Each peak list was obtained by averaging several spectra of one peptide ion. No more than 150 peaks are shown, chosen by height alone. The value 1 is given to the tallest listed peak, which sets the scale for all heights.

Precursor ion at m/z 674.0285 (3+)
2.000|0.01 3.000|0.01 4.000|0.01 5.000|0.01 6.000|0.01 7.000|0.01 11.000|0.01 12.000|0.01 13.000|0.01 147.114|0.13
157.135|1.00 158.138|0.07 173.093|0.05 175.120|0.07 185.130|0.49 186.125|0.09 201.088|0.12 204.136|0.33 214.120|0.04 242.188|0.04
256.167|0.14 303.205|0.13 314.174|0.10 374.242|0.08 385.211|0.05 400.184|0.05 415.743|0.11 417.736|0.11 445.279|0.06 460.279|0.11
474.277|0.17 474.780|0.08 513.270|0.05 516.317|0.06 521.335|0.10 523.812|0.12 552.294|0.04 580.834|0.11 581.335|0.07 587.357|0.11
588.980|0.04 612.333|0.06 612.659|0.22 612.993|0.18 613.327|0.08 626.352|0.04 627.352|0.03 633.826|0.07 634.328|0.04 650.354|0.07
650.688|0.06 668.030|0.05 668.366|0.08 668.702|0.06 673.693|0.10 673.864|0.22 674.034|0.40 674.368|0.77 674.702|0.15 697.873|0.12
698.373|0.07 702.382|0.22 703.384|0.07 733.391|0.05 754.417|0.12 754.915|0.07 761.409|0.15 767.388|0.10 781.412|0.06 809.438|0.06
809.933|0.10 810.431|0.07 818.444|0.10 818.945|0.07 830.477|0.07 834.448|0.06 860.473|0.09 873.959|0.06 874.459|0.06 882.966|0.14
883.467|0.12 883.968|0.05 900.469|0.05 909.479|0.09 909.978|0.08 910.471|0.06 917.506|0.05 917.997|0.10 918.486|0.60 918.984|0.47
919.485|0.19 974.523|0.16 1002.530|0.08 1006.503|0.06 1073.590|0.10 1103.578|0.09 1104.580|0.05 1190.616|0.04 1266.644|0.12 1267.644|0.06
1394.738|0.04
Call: AIAEQLKYTGN[Deamidated]KDAAAAVGK
Assignment confidence: confident, 99%
Other contenders: none close
PTMs: deamidation on N11
Molecular formula: C88H146N24O30
Calculated mass: 2019.0637 Da
Share of listed intensity explained: 80%
From protein: Large ribosomal subunit protein uL18 (rplR, P0C018)
Order not shown by the fragments: G10-N11
Ion assignments: 147.11 (y1); 157.14 (a2); 158.14 (a2 M+1); 173.09 (int. AE-CO); 185.13 (b2); 186.13 (y2-H2O); 201.09 (int. AE); 204.14 (y2); 214.12 (int. AAA); 242.19 (int. LK); 256.17 (b3); 303.21 (y3); 314.17 (int. IAE); 374.24 (y4); 385.21 (b4); 415.74 (y9^2); 445.28 (y5); 513.27 (b5); 516.32 (y6); 552.29 (y12^2); 587.36 (y7); 588.98 (y17^3); 612.66 (y18^3); 612.99 (y18^3 M+1); 613.33 (y18^3 M+2); 626.35 (b6); 627.35 (b6 M+1); 633.83 (y13^2); 634.33 (y13^2 M+1); 650.35 (y19^3); 650.69 (y19^3 M+1); 668.03 (prec-H2O^3); 668.37 (prec-H2O^3 M+1); 668.70 (prec-H2O^3 M+2); 674.03 (prec^3); 674.37 (prec^3 M+1); 674.70 (prec^3 M+2); 697.87 (y14^2); 698.37 (y14^2 M+1); 702.38 (y8); 703.38 (y8 M+1); 754.42 (y15^2); 754.92 (y15^2 M+1); 809.44 (y16-H2O^2); 809.93 (y16-NH3^2); 810.43 (y16-NH3^2 M+1); 818.44 (y16^2); 818.95 (y16^2 M+1); 830.48 (y9); 873.96 (y17-H2O^2); 874.46 (y17-H2O^2 M+1); 882.97 (y17^2); 883.47 (y17^2 M+1); 883.97 (y17^2 M+2); 909.48 (y18-H2O^2); 909.98 (y18-H2O^2 M+1); 910.47 (y18-H2O^2 M+2); 917.51 (b8); 918.49 (y18^2); 918.98 (y18^2 M+1); 919.49 (y18^2 M+2); 1002.53 (y11); 1103.58 (y12); 1104.58 (y12 M+1); 1190.62 (b11); 1266.64 (y13); 1267.64 (y13 M+1); 1394.74 (y14)

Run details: Source species: Escherichia coli. Peptide fragmentation: HCD.